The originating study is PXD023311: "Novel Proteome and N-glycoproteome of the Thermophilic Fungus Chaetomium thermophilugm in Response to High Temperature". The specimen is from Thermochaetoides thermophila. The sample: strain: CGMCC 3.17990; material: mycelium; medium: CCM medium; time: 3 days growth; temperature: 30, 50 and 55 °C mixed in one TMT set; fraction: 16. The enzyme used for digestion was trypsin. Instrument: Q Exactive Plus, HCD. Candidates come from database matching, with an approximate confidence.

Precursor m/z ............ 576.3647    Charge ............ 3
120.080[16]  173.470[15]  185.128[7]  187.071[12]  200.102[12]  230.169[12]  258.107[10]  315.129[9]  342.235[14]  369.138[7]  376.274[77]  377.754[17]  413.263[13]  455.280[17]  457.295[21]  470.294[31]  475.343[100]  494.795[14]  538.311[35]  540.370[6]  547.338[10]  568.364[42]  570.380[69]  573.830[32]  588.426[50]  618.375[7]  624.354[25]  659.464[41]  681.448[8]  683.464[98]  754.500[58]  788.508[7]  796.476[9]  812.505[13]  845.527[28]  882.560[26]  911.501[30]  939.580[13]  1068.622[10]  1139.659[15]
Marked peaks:
y1: 376.274
y2: 475.343
y3: 588.426
y4: 659.464
y5: 788.508
y6: 845.527
b2: 457.295
b3: 570.380
b4: 683.464
b5: 754.500
b6: 882.560
b7: 939.580
b8: 1068.622
b9: 1139.659
int LA: 185.128
int GE: 187.071
int AQ: 200.102
int GEA: 258.107
int QGE: 315.129
intact tag: 230.169
Likeliest peptide: [+229.1629]-NLLLAQGEALVK[+229.1629], 99%
Formula: C73[13C]8H141N17[15N]2O21
Observed mass: 1726.072 Da